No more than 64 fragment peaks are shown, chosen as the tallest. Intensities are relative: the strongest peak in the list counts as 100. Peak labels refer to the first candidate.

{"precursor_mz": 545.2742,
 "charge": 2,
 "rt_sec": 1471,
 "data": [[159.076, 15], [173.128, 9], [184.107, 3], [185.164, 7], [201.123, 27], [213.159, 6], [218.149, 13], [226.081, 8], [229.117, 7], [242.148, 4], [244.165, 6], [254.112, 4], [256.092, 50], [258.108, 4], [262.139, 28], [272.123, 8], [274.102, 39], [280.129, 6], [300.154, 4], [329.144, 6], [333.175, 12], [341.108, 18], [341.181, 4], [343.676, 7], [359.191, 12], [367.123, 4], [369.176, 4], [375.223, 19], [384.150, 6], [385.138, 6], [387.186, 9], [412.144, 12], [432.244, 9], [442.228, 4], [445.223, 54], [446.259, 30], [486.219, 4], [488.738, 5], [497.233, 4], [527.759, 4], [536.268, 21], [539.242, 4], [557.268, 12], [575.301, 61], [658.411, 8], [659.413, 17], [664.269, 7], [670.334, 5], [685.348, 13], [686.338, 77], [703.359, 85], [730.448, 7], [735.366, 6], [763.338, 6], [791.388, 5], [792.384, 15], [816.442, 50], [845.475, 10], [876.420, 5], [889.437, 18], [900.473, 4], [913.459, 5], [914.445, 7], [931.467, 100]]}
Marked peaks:
b2	159.076
int DL-CO	201.123
int DL	229.117
int LQ	242.148
b3-H2O	256.092
int QE	258.108
y2	262.139
b3	274.102
int ALD	300.154
int QEA	329.144
a4	359.191
b4-H2O	369.176
y3	375.223
b4	387.186
int LQEA	442.228
y4	446.259
int DLQE	486.219
b5-H2O	497.233
precursor-H2O++	536.268
y5	575.301
y6-H2O	685.348
y6-NH3	686.338
y6	703.359
y7	816.442
y8-H2O	913.459
y8-NH3	914.445
y8	931.467
Peptide call: GTDLQEALDK (confident)
Mods: none | Error: -1.0 ppm | Matched intensity: 67% | Source protein: Protein MEH1 (MEH1, Q02205) | Measured neutral mass: 1088.534 Da

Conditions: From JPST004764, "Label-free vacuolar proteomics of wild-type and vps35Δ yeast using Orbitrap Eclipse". Origin (species): Saccharomyces cerevisiae. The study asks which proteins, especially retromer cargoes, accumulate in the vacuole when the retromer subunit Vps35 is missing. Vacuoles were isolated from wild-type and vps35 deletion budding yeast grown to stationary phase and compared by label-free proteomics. Conditions of this sample: strain: BY4741; material: isolated vacuoles; genotype: vps35 deletion; time: stationary phase. Proteins were subjected to digestion with trypsin. Run on Orbitrap Eclipse, fragmented with HCD.